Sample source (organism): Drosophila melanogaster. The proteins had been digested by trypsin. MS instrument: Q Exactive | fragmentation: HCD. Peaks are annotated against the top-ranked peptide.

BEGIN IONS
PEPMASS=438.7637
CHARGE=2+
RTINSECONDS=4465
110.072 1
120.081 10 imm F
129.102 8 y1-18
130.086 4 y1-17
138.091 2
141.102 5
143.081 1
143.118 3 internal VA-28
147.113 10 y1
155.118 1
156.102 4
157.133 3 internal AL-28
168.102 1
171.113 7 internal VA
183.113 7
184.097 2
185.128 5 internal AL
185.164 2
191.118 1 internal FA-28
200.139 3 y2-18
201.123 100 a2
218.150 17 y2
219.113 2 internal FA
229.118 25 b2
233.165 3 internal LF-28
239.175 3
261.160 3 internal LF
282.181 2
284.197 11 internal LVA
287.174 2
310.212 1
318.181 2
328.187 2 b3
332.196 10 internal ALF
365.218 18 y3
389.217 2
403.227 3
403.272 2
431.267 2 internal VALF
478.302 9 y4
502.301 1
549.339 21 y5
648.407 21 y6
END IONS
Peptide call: DLVALFAK, probability 99%
PTMs: none; Calculated mass: 875.5117 Da; Mass error: +1.4 ppm; Explained intensity: 87%; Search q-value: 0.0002; Protein match: DNA-binding protein modulo (mod, P13469); Observed mass: 875.513 Da; Residues the ladder does not order: D1-L2